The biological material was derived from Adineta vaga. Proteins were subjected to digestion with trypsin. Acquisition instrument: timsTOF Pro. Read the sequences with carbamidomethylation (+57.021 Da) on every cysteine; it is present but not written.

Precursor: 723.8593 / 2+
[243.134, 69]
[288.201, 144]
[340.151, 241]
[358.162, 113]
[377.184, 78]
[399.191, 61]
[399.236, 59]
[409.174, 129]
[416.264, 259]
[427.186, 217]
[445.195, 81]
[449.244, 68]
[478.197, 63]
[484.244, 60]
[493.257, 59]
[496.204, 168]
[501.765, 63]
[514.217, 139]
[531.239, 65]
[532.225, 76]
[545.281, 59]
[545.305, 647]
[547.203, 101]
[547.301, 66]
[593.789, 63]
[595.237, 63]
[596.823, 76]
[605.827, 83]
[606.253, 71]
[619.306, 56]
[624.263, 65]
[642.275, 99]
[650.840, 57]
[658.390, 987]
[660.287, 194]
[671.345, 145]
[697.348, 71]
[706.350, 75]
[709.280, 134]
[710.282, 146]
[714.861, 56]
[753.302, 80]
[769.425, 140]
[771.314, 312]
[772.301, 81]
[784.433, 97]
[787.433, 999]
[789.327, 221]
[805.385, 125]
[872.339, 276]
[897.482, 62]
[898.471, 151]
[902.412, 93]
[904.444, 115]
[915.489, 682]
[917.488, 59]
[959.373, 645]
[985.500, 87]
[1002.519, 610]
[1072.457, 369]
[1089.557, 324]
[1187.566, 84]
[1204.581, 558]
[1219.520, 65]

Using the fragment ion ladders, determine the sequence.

The precursor's neutral mass is 1445.704 Da, given m/z 723.8593 and charge 2+.

Series: y; read from: C-terminus; start: water plus a proton (19.018):
y2 288.201: +269.183 = possibly L/I + R (order not shown)
y3 416.264: +128.063 = Q
y4 545.305: +129.041 = E
y5 658.390: +113.085 = L/I
y6 787.433: +129.043 = E
y7 915.489: +128.056 = Q
y8 1002.519: +87.030 = S
y9 1089.557: +87.038 = S
y10 1204.581: +115.024 = D
Delta mass, final y ion to intact peptide (MH+): 242.13 = possibly E + L/I, or K + N (order not shown)

Beginning at a proton (1.007), read the b ions from the N-terminus:
b2 243.134: +242.127 = possibly E + L/I, or K + N (order not shown)
b3 358.162: +115.028 = D
b4 445.195: +87.033 = S
b5 532.225: +87.030 = S
b6 660.287: +128.062 = Q
b7 789.327: +129.040 = E
b8 902.412: +113.085 = L/I

Partial sequence: [gap 242.127]DSSQELEQ[gap 269.183]. Any L could be I.

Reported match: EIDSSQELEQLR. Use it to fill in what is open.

- EI: calculated 242.127, observed 242.127
- LR: calculated 269.185, observed 269.183
Calculated mass 1445.700 Da; observed 1445.704 Da.

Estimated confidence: very strong, 99%
Explained peaks: 787.43 = y6, 658.39 = y5, 915.49 = y7, 545.31 = y4, 1002.52 = y8, 1204.58 = y10, 1089.56 = y9, 771.31 = b7-H2O, 416.26 = y3, 340.15 = b3-H2O, 789.33 = b7, 427.19 = b4-H2O, 660.29 = b6, 898.47 = y7-NH3, 288.20 = y2, 769.43 = y6-H2O, 514.22 = b5-H2O, 358.16 = b3, 642.28 = b6-H2O, 902.41 = b8, 985.50 = y8-NH3, 1187.57 = y10-NH3, 772.30 = b7-NH3, 445.20 = b4, 532.23 = b5, 243.13 = b2, 449.24 = y7-H2O^2, 501.77 = y8^2, 593.79 = y10-H2O^2, 897.48 = y7-H2O, 399.24 = y3-NH3, 545.28 = y9^2, 493.26 = y8-NH3^2